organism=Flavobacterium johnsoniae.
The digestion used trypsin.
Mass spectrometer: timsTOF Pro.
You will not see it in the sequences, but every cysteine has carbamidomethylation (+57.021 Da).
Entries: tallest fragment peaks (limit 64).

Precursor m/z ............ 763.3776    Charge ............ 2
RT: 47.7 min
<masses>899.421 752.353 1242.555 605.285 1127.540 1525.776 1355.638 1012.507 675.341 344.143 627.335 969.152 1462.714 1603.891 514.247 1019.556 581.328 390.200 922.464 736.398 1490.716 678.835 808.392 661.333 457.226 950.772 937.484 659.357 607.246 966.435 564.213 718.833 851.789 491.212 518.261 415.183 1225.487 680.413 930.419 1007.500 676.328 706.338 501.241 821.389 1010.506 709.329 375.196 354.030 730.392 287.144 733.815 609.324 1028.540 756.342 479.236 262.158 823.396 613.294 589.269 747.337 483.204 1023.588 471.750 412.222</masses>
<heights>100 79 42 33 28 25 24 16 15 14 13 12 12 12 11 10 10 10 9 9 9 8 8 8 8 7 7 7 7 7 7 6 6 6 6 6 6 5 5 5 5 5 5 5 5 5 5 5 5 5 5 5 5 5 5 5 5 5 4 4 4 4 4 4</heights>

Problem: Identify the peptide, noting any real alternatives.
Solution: VALDDLFFSQENK (99%)

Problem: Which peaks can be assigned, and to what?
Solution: 344.14: internal-LDD; 390.20: y3; 415.18: internal-ALDD; 457.23: internal-LDDL; 491.21: internal-DDLF; 514.25: b5; 518.26: y4; 605.29: y5; 609.32: b6-18; 627.34: b6; 752.35: y6; 899.42: y7; 1012.51: y8; 1127.54: y9; 1242.56: y10; 1355.64: y11